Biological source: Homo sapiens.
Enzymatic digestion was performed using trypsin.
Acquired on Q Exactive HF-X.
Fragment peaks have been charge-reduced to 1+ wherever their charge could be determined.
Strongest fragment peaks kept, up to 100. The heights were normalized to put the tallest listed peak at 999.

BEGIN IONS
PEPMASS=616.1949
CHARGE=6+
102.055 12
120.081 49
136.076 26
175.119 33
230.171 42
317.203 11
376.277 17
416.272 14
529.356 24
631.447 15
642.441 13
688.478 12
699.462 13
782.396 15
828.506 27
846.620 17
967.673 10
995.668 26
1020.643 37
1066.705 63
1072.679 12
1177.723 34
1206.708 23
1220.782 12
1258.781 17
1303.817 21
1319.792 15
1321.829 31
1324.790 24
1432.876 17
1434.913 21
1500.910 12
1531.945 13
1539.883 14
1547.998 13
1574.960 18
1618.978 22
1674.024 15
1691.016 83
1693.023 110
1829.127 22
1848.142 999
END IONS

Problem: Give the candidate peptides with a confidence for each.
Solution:
1. [TMT6plex]-TK[TMT6plex]PPLAPGTILYEAELSQFSEDIK[TMT6plex]K[TMT6plex] - firm

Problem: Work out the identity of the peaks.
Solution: y_1 at 376.277 | y_3 at 846.620 | y_6 at 1177.723 | y_7 at 1324.790 | y_9 at 1539.883 | b_2 at 688.478 | b_5 at 995.668 | b_6 at 1066.705 | b_8 at 1220.782 | b_9 at 1321.829 | b_10 at 1434.913 | b_11 at 1547.998 | y_5-H2O at 1072.679 | b_9-H2O at 1303.817 | a_5 at 967.673 | imm E at 102.055 | imm F at 120.081 | imm Y at 136.076 | whole tag at 230.171

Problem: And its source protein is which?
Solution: Protein Niban 1 (NIBAN1, Q9BZQ8), residues 61 to 85.

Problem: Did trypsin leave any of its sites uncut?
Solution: No cut occurred after K24, so the count is 1.

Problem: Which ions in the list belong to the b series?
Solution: b2, b5, b6, b8, b9, b10 and b11.

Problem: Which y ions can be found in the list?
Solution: y1, y3, y6, y7 and y9.